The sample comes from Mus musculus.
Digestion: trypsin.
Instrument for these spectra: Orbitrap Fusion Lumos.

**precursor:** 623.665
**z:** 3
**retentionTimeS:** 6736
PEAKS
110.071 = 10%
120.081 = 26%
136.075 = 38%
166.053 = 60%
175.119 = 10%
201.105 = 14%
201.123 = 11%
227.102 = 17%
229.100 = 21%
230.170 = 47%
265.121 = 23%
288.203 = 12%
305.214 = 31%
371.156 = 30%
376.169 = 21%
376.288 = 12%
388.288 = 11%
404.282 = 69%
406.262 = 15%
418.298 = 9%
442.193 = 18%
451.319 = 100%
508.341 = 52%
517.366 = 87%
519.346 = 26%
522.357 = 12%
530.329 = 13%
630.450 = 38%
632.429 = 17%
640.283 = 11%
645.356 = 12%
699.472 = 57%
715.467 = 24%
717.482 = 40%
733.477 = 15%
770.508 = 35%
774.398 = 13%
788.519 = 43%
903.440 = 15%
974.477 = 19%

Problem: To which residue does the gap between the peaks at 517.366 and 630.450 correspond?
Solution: The distance between the peaks is 113.084, which fits the residue mass of leucine or isoleucine (L/I), 113.084.

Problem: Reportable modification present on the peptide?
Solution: Yes. What should be reported: a TMTpro tag on the N-terminus and oxidation on M15.

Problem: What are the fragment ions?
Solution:
- y1, 166.053
- y2, 265.121
- y5, 640.283
- b1, 404.282
- b2, 517.366
- b3, 630.450
- b4, 717.482
- b5, 788.519
- y2-CH4SO, 201.123
- b4-H2O, 699.472
- b5-H2O, 770.508
- a1, 376.288
- internal-PM-CO, 201.105
- internal-PM, 229.100
- internal-PSAD, 371.156
- internal-PMF, 376.169
- internal-PSADA, 442.193
- F immonium, 120.081
- tag ion, 305.214

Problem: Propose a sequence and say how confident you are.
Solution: [TMTpro]-VIISAPSADAPMFVM[Oxidation]
Est. probability: 98%

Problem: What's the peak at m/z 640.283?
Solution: That peak, m/z 640.283, is y5: the last 5 residues (PMFVM), charge 1+.

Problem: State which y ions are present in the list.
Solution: y1, y2 and y5.

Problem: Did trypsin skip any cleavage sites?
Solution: Zero.

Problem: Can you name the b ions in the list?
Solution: b1, b2, b3, b4 and b5.